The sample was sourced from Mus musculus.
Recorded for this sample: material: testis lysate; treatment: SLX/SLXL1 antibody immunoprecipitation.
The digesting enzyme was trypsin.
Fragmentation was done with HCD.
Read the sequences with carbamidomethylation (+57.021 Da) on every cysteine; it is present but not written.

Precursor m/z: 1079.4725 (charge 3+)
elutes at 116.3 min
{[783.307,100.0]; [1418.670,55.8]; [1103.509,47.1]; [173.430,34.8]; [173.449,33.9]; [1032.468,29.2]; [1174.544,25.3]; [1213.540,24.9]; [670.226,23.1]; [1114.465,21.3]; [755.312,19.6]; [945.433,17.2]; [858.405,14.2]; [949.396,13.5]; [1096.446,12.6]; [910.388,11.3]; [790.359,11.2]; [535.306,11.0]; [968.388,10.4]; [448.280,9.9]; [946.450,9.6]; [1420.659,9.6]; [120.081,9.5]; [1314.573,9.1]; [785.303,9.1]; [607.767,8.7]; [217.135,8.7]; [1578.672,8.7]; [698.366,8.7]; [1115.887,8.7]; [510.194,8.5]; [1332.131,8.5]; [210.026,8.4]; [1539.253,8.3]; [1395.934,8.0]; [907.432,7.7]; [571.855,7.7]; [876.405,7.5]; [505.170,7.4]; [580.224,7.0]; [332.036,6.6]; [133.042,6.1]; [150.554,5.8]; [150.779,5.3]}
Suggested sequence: HDQECLPSFVTTENCPFAASSCYSSTLK
Reliability: 99%
Modified residues: only the fixed ones
Error: +1.9 ppm
Bonds covered: 16 of 27
From protein: Ly6/PLAUR domain-containing protein 4 (Lypd4, Q8BVP6)
Location: 149-176
Organism: Mus musculus
Neutral mass: 3235.396 Da
Order taken from the database: H1-E4, P7-F9, T12-N14, P16-F17, S25-K28
Peak labels: y4 = 448.280 | y5 = 535.306 | y6 = 698.366 | y7 = 858.405 | y8 = 945.433 | y9 = 1032.468 | y10 = 1103.509 | y11 = 1174.544 | y13 = 1418.670 | y14 = 1578.672 | b4 = 510.194 | b5 = 670.226 | b6 = 783.307 | b9 = 1114.465 | b10 = 1213.540 | b11 = 1314.573 | b8-H2O = 949.396 | b9-H2O = 1096.446 | a6 = 755.312 | int(TENC) = 505.170 | imm F = 120.081 | imm C(cam) = 133.042